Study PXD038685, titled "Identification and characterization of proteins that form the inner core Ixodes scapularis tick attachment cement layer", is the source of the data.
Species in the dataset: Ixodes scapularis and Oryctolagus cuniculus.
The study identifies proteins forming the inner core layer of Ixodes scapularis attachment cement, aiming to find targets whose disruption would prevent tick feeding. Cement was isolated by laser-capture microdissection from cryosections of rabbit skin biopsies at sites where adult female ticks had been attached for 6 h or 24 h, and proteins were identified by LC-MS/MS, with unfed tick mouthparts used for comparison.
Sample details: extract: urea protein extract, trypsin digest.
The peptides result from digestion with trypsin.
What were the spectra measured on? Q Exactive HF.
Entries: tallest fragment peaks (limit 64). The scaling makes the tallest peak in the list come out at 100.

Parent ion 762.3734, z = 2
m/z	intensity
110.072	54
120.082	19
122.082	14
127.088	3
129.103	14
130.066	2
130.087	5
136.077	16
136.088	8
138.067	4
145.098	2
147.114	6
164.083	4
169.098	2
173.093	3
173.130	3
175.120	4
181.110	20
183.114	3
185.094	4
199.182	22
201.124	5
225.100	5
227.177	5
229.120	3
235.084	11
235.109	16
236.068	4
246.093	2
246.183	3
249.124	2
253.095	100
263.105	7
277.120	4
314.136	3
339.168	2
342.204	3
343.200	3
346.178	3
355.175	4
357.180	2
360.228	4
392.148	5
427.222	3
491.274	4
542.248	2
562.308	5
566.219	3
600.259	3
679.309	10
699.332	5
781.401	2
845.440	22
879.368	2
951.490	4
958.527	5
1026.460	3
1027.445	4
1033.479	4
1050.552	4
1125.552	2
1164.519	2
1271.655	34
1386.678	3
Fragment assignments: y1 +K 147.114; y2 +V 246.183; y3 +N 360.228; y4 +M 491.274; y5 +A 562.308; y7 +PW 845.440; y8 +L 958.527; y11 +PSE 1271.655; y12 +D 1386.678; b2 +HD 253.095; b5 +PSE 566.219; b6 +L 679.309; b9 +PWA 1033.479; b10 +M 1164.519; y1-H2O 129.103; y1-NH3 130.087; y3-NH3 343.200; b2-H2O 235.084; a2 225.100; internal PS 185.094; internal MN 246.093; internal PSE 314.136; internal PSEL 427.222; internal PWAMNV 699.332; imm. H 110.072
Peptide call: HDPSELPWAMNVK
How sure: 99%
PTMs: none | Formula: C68H102N18O20S | Calculated monoisotopic mass: 1522.7238 Da | Error: +5.5 ppm | Explained intensity: 59% | Bond coverage: 9 of 12 | Protein: Vitellogenin domain-containing protein (IscW_ISCW004526, B7PH02) | Species: Ixodes scapularis | Residues whose order the peaks leave open: P3-E5, P7-W8